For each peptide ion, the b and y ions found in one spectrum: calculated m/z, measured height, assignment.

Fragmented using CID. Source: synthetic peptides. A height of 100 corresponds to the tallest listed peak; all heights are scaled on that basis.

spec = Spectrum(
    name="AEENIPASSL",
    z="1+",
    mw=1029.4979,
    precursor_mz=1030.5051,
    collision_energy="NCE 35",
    mass_to_charge=np.array([306.166,330.130,377.203,444.173,474.256,557.257,587.340,654.309,701.383,725.346,812.378,830.425,899.411,959.468]),
    h=np.array([1,1,1,1,100,17,4,2,1,7,20,3,21,1]),
    label=["y3","b3","y4","b4","y5","b5","y6","b6","y7","b7","b8","y8","b9","y9"]
)

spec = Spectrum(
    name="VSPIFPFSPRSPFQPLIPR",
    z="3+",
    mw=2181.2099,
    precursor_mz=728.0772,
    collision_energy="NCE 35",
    mass_to_charge=np.array([272.172,284.160,298.200,385.256,397.245,498.340,527.806,544.313,595.393,605.856,608.330,641.366,654.383,697.899,771.433,788.434,794.420,819.959,870.520,875.466,893.494,899.488,950.036,956.030,967.572,972.519,998.562,1042.078,1054.604,1215.652,1459.773]),
    h=np.array([1,1,1,1,4,1,1,19,1,1,1,1,4,2,1,1,2,100,1,1,37,1,5,1,1,1,26,1,1,1,1]),
    label=["y2","b3","y5++","y3","b4","y4","y9++","b5","y5","y10++","b11++","b6","y11++","y12++","y13++","b7","b14++","y14++","y7","b8","y15++","b16++","y16++","b17++","y8","b9","y17++","y18++","y9","b11","b13"]
)

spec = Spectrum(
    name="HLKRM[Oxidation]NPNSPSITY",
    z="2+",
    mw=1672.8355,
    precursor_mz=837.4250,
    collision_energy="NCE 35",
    mass_to_charge=np.array([251.150,283.129,379.245,396.213,483.245,504.264,535.346,547.780,580.298,596.306,639.822,667.330,682.382,696.364,712.354,746.888,768.896,781.373,796.425,878.425,893.477,992.468,1007.520,1094.552,1139.504,1191.605,1278.637,1295.605,1391.721,1423.700,1536.784]),
    h=np.array([10,2,2,2,1,1,3,8,37,7,12,11,26,100,17,85,21,1,74,29,3,4,19,22,1,1,1,14,1,18,1]),
    label=["b2","y2","b3","y3","y4","b8++","b4","b9++","y5","b10++","b11++","y6","b5","b12++","y12++","b13++","y13++","y7","b6","y8","b7","y9","b8","b9","y10","b10","b11","y11","b12","y12","y13"]
)

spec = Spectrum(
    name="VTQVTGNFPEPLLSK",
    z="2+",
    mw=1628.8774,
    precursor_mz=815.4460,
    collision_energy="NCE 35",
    mass_to_charge=np.array([234.145,329.182,347.229,392.234,428.250,460.313,529.298,551.301,557.366,586.320,601.824,651.359,686.408,700.362,715.388,765.912,783.461,847.431,930.529,944.484,1044.572,1073.526,1101.594,1170.579,1202.642,1283.663,1301.710,1396.747,1429.769,1483.779]),
    h=np.array([4,6,10,1,10,3,9,3,42,8,2,4,6,13,31,9,100,34,36,1,21,17,54,5,52,16,14,25,1,7]),
    label=["y2","b3","y3","y7++","b4","y4","b5","y10++","y5","b6","y11++","y12++","y6","b7","y13++","y14++","y7","b8","y8","b9","y9","b10","y10","b11","y11","b12","y12","b13","y13","b14"]
)